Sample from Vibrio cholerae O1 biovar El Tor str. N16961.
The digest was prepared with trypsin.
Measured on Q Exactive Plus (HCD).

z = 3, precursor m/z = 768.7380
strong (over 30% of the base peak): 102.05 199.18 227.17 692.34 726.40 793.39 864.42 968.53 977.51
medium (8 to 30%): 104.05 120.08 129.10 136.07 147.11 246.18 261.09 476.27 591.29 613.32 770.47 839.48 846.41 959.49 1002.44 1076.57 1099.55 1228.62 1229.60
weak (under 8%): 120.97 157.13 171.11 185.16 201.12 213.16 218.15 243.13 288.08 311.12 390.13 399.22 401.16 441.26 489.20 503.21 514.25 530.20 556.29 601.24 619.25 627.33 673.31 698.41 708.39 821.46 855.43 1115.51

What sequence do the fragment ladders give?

The 3+ precursor ion, m/z 768.7380, has neutral mass 2303.192 Da.

y ions, from the C-terminus, starting at water plus a proton (19.018):
y1 147.11: +128.09 = K
y2 246.18: +99.07 = V
y4 476.27: +230.09 = tentatively E + T, or M + V, order unknown
y5 591.29: +115.02 = D
y6 692.34: +101.05 = T
y7 793.39: +101.05 = T
y8 864.42: +71.03 = A
y9 977.51: +113.09 = L/I
y10 1076.57: +99.06 = V
Remaining mass between the last y ion and MH+: 1227.63 = an unresolved gap

b series, read from the N-terminus, beginning at a proton (1.007):
b2 227.17: +226.16 = maybe L/I + L/I
b4 441.26: +214.09 = tentatively D + V, order unknown
b5 556.29: +115.03 = D
b6 613.32: +57.03 = G
b7 726.40: +113.08 = L/I
b8 839.48: +113.08 = L/I
b9 968.53: +129.05 = E
b11 1228.62: +260.09 = tentatively E + M, order unknown

What the steps support is [226.16 Da][214.09 Da]DGLLE[260.09 Da]VLATTD[230.09 Da]VK; they leave the rest open. Mass does not tell L from I, so L stands for either.

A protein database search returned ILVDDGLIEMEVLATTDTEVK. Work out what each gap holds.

The gap of 226.16 is IL, calculated 226.168.
The gap of 214.09 is VD, calculated 214.095.
The gap of 260.09 is ME, calculated 260.083.
The gap of 230.09 is TE, calculated 230.090.
Whole peptide: calculated 2303.182 Da, measured 2303.192.

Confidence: secure, 99%
Fragment ions:
102.05 → Imm-E
104.05 → Imm-M
129.10 → y1-H2O
147.11 → y1
171.11 → internal GL
185.16 → internal LV-CO
199.18 → a2
213.16 → internal LV
227.17 → b2
243.13 → internal IE
246.18 → y2
261.09 → internal EM
390.13 → internal EME
399.22 → internal DGLI
401.16 → internal DDGL
441.26 → b4
476.27 → y4
489.20 → internal EMEV
503.21 → internal IEME
556.29 → b5
591.29 → y5
613.32 → b6
692.34 → y6
698.41 → a7
708.39 → b7-H2O
726.40 → b7
793.39 → y7
821.46 → b8-H2O
839.48 → b8
846.41 → y8-H2O
864.42 → y8
959.49 → y9-H2O
968.53 → b9
977.51 → y9
1076.57 → y10
1099.55 → b10
1228.62 → b11